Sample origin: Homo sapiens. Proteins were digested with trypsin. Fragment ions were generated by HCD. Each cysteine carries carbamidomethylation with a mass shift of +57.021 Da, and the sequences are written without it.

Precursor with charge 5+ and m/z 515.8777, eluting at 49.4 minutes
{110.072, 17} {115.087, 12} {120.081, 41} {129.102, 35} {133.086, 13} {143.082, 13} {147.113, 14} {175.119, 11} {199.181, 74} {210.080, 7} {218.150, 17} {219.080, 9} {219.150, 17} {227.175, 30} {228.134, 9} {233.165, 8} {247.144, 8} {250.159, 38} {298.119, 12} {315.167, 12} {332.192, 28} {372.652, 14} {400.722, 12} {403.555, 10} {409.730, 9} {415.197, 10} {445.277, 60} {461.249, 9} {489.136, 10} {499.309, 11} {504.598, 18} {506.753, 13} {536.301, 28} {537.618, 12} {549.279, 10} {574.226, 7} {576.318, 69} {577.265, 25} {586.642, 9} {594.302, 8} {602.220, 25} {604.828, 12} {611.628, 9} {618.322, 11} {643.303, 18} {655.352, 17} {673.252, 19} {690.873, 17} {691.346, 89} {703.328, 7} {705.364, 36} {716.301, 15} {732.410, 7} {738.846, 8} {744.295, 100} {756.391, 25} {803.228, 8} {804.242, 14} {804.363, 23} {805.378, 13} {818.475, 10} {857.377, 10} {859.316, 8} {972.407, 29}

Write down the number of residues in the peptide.
Residues: 23.

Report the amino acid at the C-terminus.
R (arginine).

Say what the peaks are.
y1 175.119; y4 499.309; y4²⁺ 250.159; y10²⁺ 536.301; y11²⁺ 604.828; y11³⁺ 403.555; y12²⁺ 655.352; y13²⁺ 690.873; y14²⁺ 756.391; y14³⁺ 504.598; y15³⁺ 537.618; y16³⁺ 586.642; b6 705.364; b7²⁺ 409.730; b7-H2O²⁺ 400.722; imm. H 110.072; imm. F 120.081

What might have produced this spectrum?
ERGAYKIFVMATHGLLSSDAPRR
How sure: 0.99

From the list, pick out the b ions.
b6 and b7.

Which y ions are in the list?
y1, y4, y10, y11, y12, y13, y14, y15 and y16.

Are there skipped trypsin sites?
Missed after R2, K6 and R22; count 3.